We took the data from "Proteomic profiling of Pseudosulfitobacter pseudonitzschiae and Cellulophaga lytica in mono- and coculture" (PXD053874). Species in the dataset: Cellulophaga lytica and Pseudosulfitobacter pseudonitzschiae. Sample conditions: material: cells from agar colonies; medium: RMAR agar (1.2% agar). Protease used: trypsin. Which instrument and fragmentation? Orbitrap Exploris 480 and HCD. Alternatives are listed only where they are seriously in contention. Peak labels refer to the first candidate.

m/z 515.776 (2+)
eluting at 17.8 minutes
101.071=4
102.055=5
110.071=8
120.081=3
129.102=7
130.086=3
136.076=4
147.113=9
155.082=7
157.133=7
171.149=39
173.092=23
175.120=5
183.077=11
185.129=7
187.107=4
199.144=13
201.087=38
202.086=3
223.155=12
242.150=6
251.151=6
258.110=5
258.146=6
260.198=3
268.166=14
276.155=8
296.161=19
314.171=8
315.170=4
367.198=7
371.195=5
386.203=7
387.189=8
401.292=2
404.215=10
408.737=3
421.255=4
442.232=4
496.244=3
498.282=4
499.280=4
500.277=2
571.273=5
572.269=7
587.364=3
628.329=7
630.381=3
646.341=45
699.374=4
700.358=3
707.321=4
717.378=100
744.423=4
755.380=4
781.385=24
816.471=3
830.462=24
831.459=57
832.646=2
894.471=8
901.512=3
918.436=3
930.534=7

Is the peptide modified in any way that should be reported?
No, there is none to report.

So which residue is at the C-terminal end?
Lysine, symbol K.

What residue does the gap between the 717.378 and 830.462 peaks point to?
The match is leucine or isoleucine (L/I): gap 113.084, residue mass 113.084.

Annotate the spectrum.
717.378 [y6], 646.341 [y5], 201.087 [b2], 830.462 [y7], 173.092 [a2], 296.161 [b3-18], 183.077 [b2-18], 404.215 [y3], 147.113 [y1], 276.155 [y2], 314.171 [b3], 387.189 [y3-17], 129.102 [y1-18], 185.129 [internal AI], 386.203 [y3-18], 367.198 [b4-18], 628.329 [y5-18], 157.133 [internal AI-28], 258.146 [y2-18], 242.150 [internal LQ], 102.055 [a1], 371.195 [internal ELQ], 258.110 [internal QE], 101.071 [Imm-Q], 699.374 [y6-18], 442.232 [internal AELQ], 130.086 [y1-17], 700.358 [y6-17], 496.244 [b5-18], 500.277 [y4-17]

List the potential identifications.
  EAIAELQEK, near certain

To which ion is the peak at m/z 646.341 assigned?
The ion at m/z 646.341 is y5, corresponding to the last 5 residues (ELQEK), charge 1+.